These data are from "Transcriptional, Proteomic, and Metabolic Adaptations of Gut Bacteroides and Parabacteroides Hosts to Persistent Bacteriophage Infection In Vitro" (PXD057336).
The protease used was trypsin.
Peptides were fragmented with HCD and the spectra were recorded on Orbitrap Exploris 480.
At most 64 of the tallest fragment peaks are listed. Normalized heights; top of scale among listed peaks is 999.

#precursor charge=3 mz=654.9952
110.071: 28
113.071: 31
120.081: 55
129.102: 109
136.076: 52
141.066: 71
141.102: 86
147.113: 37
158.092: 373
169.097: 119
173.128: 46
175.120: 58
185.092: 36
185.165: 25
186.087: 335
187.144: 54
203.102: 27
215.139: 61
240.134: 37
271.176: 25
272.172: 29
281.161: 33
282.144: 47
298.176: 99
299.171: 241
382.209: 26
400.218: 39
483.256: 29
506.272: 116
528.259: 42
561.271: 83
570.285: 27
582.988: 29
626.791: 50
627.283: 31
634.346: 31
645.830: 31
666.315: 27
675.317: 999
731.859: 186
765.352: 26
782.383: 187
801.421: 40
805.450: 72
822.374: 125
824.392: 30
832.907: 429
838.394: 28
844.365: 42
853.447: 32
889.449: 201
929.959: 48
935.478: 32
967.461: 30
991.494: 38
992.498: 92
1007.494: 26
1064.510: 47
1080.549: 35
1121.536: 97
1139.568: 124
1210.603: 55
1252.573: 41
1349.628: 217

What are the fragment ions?
m/z 175.120: y(1)
m/z 272.172: y(2)
m/z 506.272: y(4)
m/z 765.352: y(7)
m/z 822.374: y(8)
m/z 1007.494: y(10)
m/z 1064.510: y(11)
m/z 1121.536: y(12)
m/z 561.271: y(12)++
m/z 1252.573: y(13)
m/z 626.791: y(13)++
m/z 1349.628: y(14)
m/z 675.317: y(14)++
m/z 731.859: y(15)++
m/z 782.383: y(16)++
m/z 832.907: y(17)++
m/z 889.449: y(18)++
m/z 186.087: b(2)
m/z 299.171: b(3)
m/z 400.218: b(4)
m/z 666.315: y(14)-H2O++
m/z 824.392: y(17)-NH3++
m/z 281.161: b(3)-H2O
m/z 282.144: b(3)-NH3
m/z 382.209: b(4)-H2O
m/z 483.256: b(5)-H2O
m/z 158.092: a(2)
m/z 271.176: a(3)
m/z 185.092: internal SP
m/z 187.144: internal LT-CO
m/z 203.102: internal TT
m/z 215.139: internal LT
m/z 528.259: internal PMGGGK
m/z 120.081: Imm-F

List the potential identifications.
NALTTLPMGGGKGGSDFSPR - 99%